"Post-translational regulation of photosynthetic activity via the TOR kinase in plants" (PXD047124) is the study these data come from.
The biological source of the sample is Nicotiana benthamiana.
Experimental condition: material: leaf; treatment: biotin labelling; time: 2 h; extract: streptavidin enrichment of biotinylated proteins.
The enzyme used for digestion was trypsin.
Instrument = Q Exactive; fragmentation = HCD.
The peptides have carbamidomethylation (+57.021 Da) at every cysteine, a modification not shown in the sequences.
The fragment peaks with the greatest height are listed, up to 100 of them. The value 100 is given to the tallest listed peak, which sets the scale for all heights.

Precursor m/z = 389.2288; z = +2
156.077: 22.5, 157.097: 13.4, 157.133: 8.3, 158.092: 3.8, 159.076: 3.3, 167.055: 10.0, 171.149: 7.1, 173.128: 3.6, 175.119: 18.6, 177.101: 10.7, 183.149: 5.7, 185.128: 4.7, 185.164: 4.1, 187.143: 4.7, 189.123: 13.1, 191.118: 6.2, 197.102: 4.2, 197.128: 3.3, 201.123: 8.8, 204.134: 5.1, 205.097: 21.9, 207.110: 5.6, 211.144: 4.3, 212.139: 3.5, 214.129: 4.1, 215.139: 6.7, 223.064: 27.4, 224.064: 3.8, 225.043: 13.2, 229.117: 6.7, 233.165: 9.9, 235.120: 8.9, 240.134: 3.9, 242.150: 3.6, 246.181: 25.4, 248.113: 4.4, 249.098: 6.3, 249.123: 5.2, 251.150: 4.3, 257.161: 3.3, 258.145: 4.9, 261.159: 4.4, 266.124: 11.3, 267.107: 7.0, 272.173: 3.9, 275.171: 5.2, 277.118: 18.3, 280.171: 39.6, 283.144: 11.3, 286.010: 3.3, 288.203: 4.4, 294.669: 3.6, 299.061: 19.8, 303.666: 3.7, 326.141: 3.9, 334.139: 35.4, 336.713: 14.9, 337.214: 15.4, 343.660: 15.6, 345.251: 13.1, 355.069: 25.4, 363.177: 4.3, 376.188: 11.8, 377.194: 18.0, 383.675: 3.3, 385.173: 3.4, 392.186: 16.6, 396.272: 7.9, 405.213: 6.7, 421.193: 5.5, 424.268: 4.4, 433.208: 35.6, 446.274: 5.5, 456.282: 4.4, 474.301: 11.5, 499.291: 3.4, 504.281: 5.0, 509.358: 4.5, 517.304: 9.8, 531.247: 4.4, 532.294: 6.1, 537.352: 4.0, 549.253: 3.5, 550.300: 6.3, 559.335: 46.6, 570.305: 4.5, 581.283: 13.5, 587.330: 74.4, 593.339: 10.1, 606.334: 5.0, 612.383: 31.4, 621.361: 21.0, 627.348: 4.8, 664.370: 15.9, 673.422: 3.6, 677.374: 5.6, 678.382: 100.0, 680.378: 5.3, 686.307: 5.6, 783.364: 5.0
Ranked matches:
1. VGFEVVK (probable)
Formula: C37H60N8O10
Precursor error: -0.2 ppm
Intensity explained: 19%
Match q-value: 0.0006
Fragment matches: 678.382 [y6], 433.208 [b4], 246.181 [y2], 621.361 [y5], 157.097 [b2], 345.251 [y3], 405.213 [a4], 456.282 [y4-H2O]